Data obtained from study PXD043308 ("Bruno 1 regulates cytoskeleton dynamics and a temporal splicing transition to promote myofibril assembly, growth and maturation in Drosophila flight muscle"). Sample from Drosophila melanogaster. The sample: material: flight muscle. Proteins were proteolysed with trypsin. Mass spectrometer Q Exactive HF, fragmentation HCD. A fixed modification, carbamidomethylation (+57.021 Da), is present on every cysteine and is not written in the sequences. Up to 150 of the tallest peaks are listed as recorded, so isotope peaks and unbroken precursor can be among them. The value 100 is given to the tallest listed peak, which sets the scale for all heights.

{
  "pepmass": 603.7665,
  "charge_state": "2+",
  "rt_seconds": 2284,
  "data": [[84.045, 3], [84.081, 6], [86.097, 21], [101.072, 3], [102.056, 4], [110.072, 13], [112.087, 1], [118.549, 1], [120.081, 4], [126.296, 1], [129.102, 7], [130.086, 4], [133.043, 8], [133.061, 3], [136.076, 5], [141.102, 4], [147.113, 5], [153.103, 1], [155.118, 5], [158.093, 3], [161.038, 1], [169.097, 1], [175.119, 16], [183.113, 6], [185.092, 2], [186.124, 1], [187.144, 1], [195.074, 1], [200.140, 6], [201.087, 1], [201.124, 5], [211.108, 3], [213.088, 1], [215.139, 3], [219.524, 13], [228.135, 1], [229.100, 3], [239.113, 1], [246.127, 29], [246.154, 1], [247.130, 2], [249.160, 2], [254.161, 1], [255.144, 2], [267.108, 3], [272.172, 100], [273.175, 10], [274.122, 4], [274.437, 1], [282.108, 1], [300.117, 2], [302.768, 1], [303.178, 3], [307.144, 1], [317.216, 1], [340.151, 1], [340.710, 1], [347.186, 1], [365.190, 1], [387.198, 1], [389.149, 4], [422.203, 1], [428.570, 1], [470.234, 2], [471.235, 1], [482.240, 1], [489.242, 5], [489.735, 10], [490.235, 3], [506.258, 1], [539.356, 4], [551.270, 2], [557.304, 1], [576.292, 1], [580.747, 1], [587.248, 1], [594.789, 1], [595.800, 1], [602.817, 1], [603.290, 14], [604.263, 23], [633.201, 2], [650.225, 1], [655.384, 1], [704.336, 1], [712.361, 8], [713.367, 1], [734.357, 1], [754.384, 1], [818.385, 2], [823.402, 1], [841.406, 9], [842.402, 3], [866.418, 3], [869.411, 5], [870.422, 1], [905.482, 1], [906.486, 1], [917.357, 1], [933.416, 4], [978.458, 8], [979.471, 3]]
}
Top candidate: CLDNM(+15.99)GIDPR
Confidence: confident, 99%
Modified residues: oxidation on M5
Calculated mass: 1205.5169 Da
Explained intensity: 47%
Cleavages seen: 7 of 9
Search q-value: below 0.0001
Observed mass: 1205.518 Da
Order taken from the database: C1-L2, G6-I7
Assigned peaks: 86.097 = imm. L/I; 112.087 = imm. R-NH3; 133.043 = a1; 158.093 = y1-NH3; 175.119 = y1; 185.092 = int. DP-CO; 213.088 = int. DP; 246.127 = a2; 247.130 = a2 isotope; 254.161 = y2-H2O; 255.144 = y2-NH3; 272.172 = y2; 273.175 = y2 isotope; 274.122 = b2; 387.198 = y3; 389.149 = b3; 557.304 = y5; 633.201 = b5-NH3; 650.225 = b5; 704.336 = y6; 754.384 = y7-CH4SO; 818.385 = y7; 869.411 = y8-CH4SO; 870.422 = y8-CH4SO isotope; 917.357 = b8-H2O; 933.416 = y8